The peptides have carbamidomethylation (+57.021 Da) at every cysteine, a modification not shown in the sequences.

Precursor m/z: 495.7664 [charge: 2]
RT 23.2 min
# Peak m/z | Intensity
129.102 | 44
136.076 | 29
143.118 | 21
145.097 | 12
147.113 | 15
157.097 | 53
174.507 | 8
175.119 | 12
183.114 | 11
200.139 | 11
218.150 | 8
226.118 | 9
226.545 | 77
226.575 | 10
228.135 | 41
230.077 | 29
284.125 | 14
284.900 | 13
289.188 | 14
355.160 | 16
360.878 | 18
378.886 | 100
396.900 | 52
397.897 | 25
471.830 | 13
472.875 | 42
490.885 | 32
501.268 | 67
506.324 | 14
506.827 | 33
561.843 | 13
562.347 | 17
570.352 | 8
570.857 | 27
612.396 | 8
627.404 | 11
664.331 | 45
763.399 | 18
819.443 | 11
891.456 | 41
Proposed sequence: VGAVYPDAAK, secure
Modified residues: none; Elemental formula: C45H71N11O14; Calculated monoisotopic mass: 989.5182 Da; Matched intensity: 40%; Bonds covered: 8 of 9; Residues the ladder does not order: P6-D7
Peaks accounted for: 501.268 [y5] | 157.097 [b2] | 664.331 [y6] | 129.102 [a2] | 228.135 [b3] | 891.456 [y9] | 136.076 [immonium Y] | 763.399 [y7] | 355.160 [int(PDAA)] | 147.113 [y1] | 289.188 [y3] | 284.125 [int(PDA)] | 200.139 [a3] | 218.150 [y2]

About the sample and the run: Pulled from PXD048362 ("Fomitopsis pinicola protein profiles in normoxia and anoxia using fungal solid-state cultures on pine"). Source organism: Fomitopsis pinicola. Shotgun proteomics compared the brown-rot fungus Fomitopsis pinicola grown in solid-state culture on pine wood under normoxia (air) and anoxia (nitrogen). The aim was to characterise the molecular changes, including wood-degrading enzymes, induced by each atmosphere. The proteins had been digested by trypsin. The experiment used Orbitrap Exploris 480 as its mass spectrometer.